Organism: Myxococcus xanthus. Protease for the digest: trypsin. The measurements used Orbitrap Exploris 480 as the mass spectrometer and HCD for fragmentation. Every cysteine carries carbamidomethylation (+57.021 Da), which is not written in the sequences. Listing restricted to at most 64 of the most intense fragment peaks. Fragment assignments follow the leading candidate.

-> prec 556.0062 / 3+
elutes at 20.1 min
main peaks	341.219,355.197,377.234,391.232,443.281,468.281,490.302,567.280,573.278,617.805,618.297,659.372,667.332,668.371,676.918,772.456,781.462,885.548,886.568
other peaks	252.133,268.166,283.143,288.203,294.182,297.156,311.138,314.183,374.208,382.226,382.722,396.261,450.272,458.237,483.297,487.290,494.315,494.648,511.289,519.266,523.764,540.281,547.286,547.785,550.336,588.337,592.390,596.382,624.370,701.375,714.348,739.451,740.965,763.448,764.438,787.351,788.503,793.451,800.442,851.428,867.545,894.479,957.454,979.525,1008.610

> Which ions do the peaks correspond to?
294.18: y2 +FK
490.30: y4 +PV
788.50: y7 +GLK
885.55: y8 +P
443.28: y8 2+
676.92: y12 2+
740.97: y13 2+ +K
494.32: y13 3+
314.18: b3 +NAK
540.28: b5 +PE
668.37: b6 +K
781.46: b7 +I
391.23: b7 2+
297.16: b3-NH3
763.45: b7-H2O
764.44: b7-NH3
382.23: b7-H2O 2+
382.72: b7-NH3 2+
550.34: p-NH3 3+
268.17: internal IPG
355.20: internal KPE
396.26: internal KIPG
468.28: internal PEKI
494.65: y13 3+ M+1

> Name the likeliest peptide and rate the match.
NAKPEKIPGLKPVFK
Match confidence: 0.99
Could also be: n/a